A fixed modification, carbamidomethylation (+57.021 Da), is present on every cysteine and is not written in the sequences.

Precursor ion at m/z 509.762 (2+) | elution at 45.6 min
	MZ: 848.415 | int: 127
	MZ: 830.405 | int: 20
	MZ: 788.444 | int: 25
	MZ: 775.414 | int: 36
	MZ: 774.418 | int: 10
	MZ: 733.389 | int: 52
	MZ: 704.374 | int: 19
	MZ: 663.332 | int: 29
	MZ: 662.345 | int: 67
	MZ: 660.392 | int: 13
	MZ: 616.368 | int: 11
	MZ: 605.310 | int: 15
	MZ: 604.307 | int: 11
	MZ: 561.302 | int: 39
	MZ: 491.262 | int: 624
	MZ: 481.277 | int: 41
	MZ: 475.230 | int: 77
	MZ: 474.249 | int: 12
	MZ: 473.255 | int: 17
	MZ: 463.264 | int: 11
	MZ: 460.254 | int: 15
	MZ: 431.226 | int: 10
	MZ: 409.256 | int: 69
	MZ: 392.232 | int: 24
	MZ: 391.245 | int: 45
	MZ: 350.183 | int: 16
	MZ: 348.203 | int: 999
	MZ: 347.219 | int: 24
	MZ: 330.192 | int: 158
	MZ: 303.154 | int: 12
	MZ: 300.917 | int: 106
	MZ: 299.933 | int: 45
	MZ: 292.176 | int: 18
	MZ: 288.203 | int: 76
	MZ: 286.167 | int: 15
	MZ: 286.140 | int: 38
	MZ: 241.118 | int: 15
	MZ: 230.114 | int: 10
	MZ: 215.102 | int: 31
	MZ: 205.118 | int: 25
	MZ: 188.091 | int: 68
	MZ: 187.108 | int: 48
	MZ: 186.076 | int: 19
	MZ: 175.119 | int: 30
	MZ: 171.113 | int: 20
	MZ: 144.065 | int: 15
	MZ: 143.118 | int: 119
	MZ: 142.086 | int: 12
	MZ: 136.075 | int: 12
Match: GIDATTGDLR [99%]
Elemental formula: C41H71N13O17 | Theoretical neutral mass: 1017.5091 Da | Intensity explained: 18% | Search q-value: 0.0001 | Source protein: Probable trans-aconitate 2-methyltransferase (tam, P9WGA3) | Protein positions: 73-82 | Protein's organism: Mycobacterium tuberculosis | Precursor neutral mass: 1017.509 Da | Residues the ladder does not order: G1-I2, G7-D8
Peak labels: 848.415 y8, 143.118 a2, 288.203 y2, 662.345 y6, 733.389 y7, 561.302 y5, 286.140 b3, 175.119 y1, 830.405 y8-H2O, 171.113 b2, 460.254 y4

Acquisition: Source organism: Mycobacterium tuberculosis H37Rv. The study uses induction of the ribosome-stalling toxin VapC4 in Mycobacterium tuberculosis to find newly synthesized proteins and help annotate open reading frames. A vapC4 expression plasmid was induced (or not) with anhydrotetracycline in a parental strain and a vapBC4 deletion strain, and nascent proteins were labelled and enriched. The peptides result from digestion with trypsin. The spectra were recorded on Orbitrap Eclipse.